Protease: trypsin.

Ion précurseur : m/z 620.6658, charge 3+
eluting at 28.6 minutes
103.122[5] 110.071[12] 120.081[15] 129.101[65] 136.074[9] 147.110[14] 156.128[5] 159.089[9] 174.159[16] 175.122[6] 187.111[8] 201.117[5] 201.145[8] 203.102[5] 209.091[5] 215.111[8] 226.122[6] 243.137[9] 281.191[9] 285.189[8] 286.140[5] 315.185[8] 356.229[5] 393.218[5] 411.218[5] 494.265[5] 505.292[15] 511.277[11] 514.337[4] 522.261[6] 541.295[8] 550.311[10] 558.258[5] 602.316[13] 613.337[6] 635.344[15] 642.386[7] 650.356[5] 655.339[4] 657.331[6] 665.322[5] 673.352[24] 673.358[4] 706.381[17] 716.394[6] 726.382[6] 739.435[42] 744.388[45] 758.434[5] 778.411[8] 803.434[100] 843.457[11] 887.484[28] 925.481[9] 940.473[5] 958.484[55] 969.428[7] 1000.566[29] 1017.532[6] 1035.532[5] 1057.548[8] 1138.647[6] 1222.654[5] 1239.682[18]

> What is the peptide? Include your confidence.
#1 KATETAAAVDVPALEM(ox)VK (prob. 0.99)

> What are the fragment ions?
  129.101 y1-H2O
  147.110 y1
  286.140 int(AVD)
  393.218 y3
  522.261 y4
  558.258 int(PALEM(ox))
  602.316 b6
  635.344 y5
  642.386 y6-CH4SO
  655.339 b7-H2O
  657.331 int(PALEM(ox)V)
  673.352 b7
  706.381 y6
  716.394 a8
  726.382 b8-H2O
  739.435 y7-CH4SO
  744.388 b8
  803.434 y7
  843.457 b9
  940.473 b10-H2O
  958.484 b10
  1017.532 y9
  1057.548 b11